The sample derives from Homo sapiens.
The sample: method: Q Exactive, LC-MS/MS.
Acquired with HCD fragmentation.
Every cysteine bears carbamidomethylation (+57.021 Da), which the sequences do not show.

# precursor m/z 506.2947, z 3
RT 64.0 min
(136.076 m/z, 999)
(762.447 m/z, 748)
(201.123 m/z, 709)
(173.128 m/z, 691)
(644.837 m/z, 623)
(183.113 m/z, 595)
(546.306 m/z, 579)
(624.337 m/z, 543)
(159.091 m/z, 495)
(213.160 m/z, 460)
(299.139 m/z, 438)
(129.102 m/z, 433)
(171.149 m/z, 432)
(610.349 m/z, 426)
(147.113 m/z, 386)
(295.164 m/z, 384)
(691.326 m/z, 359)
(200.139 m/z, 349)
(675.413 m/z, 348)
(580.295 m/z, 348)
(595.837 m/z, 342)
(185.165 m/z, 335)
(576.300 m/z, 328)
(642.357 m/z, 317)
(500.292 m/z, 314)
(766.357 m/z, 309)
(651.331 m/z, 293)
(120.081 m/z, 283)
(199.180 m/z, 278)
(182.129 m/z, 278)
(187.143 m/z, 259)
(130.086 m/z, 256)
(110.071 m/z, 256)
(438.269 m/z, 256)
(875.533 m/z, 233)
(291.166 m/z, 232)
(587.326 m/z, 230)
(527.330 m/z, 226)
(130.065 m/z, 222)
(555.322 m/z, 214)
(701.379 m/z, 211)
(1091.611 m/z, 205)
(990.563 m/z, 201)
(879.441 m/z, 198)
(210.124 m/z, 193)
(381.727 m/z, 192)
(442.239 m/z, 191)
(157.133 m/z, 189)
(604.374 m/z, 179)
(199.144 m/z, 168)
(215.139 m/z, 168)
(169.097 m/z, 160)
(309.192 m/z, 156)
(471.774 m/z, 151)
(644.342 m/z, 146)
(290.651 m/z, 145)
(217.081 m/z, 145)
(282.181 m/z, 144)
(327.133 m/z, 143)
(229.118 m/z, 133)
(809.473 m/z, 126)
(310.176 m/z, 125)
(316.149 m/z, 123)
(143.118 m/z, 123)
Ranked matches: {"QVVVTDLSATRLSK": "99%"}
Modified residues: none
Elemental formula: C65H117N19O22
Calculated monoisotopic mass: 1515.8621 Da
Mass error: +0.1 ppm
Intensity explained: 32%
Backbone bonds with an ion: 8 of 13
From protein: Sorbitol dehydrogenase (SORD, Q00796)
Location: 199-212
Protein's organism: Homo sapiens
Residues whose order the peaks leave open: Q1-V3, T10-S13
Identified fragments:
147.113 → y1
604.374 → y5
675.413 → y6
762.447 → y7
381.727 → y7^2
875.533 → y8
438.269 → y8^2
990.563 → y9
1091.611 → y10
546.306 → y10^2
595.837 → y11^2
129.102 → y1-H2O
130.086 → y1-NH3
587.326 → y11-NH3^2
210.124 → b2-H2O
309.192 → b3-H2O
310.176 → b3-NH3
624.337 → b6-H2O
200.139 → a2
500.292 → precursor-H2O^3
316.149 → internal VTD
Probable second peptide in the scan: RPTSISWDGLDSGK [z=3] - y3 291.166, b4 442.239, b5 555.322, y6 576.300, b6 642.357, y7 691.326